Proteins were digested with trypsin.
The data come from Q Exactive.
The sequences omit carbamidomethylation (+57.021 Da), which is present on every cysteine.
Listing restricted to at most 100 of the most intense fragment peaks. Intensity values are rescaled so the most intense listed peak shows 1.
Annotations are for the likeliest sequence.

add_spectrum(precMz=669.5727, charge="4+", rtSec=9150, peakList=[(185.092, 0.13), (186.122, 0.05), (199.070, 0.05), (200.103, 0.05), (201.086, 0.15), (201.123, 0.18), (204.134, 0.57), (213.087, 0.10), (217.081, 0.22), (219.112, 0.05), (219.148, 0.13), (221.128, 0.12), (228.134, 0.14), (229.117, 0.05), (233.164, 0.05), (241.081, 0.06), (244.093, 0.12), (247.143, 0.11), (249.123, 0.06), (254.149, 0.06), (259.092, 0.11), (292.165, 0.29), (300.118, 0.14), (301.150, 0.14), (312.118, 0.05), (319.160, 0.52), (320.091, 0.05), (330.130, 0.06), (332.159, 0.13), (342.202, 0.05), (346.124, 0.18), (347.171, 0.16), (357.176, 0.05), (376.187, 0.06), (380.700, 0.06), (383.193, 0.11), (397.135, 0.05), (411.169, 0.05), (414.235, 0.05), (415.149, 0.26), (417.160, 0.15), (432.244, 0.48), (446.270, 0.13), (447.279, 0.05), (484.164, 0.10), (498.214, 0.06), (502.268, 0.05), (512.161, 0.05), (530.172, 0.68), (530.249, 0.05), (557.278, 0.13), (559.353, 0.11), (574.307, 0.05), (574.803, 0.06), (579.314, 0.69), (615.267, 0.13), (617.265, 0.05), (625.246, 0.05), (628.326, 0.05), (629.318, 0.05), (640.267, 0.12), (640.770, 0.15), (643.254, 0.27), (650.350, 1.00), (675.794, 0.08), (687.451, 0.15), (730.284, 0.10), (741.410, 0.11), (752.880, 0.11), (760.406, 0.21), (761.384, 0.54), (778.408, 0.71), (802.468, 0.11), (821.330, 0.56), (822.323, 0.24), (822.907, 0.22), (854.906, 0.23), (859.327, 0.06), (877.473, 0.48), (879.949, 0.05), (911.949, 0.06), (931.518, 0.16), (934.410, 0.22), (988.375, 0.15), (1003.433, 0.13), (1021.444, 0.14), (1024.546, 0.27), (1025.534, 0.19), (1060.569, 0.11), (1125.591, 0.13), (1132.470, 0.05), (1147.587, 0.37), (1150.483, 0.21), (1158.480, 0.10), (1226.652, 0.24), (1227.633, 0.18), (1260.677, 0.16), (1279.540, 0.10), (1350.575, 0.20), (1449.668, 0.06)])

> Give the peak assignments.
  204.13 y2 +GK
  319.16 y3 +D
  432.24 y4 +L
  579.31 y5 +F
  650.35 y6 +A
  778.41 y7 +Q
  877.47 y8 +V
  1024.55 y9 +F
  1125.59 y10 +T
  292.17 b2 +YK
  821.33 b7
  411.17 b7++
  934.41 b8 +L
  1021.44 b9 +S
  1150.48 b10 +E
  1279.54 b11 +E
  640.27 b11++
  1350.58 b12 +A
  675.79 b12++
  186.12 y2-H2O
  301.15 y3-H2O
  414.24 y4-H2O
  760.41 y7-H2O
  761.38 y7-NH3
  380.70 y7-H2O++
  1003.43 b9-H2O
  1132.47 b10-H2O
  185.09 internal PD-CO
  199.07 internal SE-H2O
  200.10 internal QA
  201.09 internal EA
  201.12 internal LS
  213.09 internal PD
  217.08 internal SE
  219.11 internal AF
  219.15 internal FV-CO
  221.13 internal TF-CO
  228.13 internal VQ
  229.12 internal DL
  241.08 internal EE-H2O
  247.14 internal FV
  249.12 internal TF
  259.09 internal EE
  300.12 internal PDS
  312.12 internal EEA-H2O
  330.13 internal EEA
  346.12 internal SEE
  347.17 internal QAF
  376.19 internal FLD
  417.16 internal SEEA
  530.17 internal PDSDD
  643.25 internal PDSDDL
  640.77 b11++ 13C

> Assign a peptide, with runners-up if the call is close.
YKPDSDDLSEEAVTTFVQAFLDGK, probability 0.99

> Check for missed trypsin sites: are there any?
Missed cleavages: none.

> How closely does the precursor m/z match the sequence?
The calculated m/z equals 669.5735; accordingly, the error equals -1.2 ppm.

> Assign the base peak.
At m/z 650.350 the ion is y6, which denotes the last 6 residues (AFLDGK), charge 1+.